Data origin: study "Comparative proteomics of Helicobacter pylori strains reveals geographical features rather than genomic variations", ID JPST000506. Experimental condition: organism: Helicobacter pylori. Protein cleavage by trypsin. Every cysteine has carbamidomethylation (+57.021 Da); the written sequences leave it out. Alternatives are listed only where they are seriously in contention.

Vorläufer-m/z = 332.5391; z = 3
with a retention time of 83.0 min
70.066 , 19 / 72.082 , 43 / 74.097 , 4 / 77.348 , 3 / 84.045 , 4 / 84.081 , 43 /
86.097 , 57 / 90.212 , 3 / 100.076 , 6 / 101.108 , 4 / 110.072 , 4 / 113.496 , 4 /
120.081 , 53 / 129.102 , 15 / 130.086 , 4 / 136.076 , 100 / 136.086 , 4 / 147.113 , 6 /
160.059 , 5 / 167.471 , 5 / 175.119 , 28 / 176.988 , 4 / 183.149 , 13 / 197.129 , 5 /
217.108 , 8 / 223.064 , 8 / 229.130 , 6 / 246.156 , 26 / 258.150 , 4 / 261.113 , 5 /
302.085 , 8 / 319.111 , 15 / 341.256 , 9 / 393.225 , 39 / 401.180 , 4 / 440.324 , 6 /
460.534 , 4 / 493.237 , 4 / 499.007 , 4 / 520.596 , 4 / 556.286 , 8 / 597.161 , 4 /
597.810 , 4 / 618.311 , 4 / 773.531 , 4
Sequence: KLVVYFAR
Estimated confidence: 99%
Formula: C49H78N12O10
Calculated monoisotopic mass: 994.5964 Da
Error: -0.9 ppm
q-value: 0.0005
Neutral mass: 994.595 Da
Ion assignments:
136.076	imm(Y)
86.097	imm(L/I)
120.081	imm(F)
84.081	imm(K-NH3)
72.082	imm(V)
393.225	y3
175.119	y1
246.156	y2
341.256	b3
556.286	y4
440.324	b4
229.130	y2-NH3
101.108	a1